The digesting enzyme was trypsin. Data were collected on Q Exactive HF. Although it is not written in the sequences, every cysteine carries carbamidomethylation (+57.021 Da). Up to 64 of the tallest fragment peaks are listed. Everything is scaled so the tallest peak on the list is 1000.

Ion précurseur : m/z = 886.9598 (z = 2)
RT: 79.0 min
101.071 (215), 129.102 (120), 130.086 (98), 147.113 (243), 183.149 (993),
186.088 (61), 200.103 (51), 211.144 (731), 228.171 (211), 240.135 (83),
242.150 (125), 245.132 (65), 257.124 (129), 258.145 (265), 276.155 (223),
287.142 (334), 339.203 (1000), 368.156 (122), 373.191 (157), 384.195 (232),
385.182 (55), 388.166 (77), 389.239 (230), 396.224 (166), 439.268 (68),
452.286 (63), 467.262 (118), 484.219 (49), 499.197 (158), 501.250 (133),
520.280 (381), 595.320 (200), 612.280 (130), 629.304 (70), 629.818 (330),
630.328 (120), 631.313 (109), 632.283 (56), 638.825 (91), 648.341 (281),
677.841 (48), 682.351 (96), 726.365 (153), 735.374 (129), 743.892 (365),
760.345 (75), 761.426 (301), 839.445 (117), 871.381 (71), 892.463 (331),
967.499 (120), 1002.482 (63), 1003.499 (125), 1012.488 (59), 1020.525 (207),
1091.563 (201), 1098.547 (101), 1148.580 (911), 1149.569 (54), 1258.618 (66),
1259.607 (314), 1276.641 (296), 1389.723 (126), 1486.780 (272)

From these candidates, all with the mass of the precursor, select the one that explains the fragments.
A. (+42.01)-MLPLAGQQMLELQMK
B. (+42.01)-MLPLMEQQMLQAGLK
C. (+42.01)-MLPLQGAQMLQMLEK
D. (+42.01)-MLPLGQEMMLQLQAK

C fits best.

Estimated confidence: 0.99
Peak assignments: 147.113: y1; 276.155: y2; 389.239: y3; 520.280: y4; 648.341: y5; 761.426: y6; 892.463: y7; 1020.525: y8; 1091.563: y9; 1148.580: y10; 1276.641: y11; 638.825: y11(2+); 1389.723: y12; 1486.780: y13; 743.892: y13(2+); 287.142: b2; 384.195: b3; 682.351: b6; 1012.488: b9; 129.102: y1-H2O; 130.086: y1-NH3; 258.145: y2-H2O; 630.328: y5-H2O; 631.313: y5-NH3; 1003.499: y8-NH3; 1258.618: y11-H2O; 1259.607: y11-NH3; 629.818: y11-H2O(2+); 183.149: int LP-CO; 186.088: int QG; 200.103: int AQ; 211.144: int LP; 242.150: int LQ; 245.132: int ML; 257.124: int QGA; 339.203: int PLQ; 373.191: int QML; 385.182: int QGAQ; 388.166: int GAQM; 396.224: int PLQG; 452.286: int LPLQ; 467.262: int PLQGA; 501.250: int QMLQ; 595.320: int PLQGAQ; 101.071: imm. Q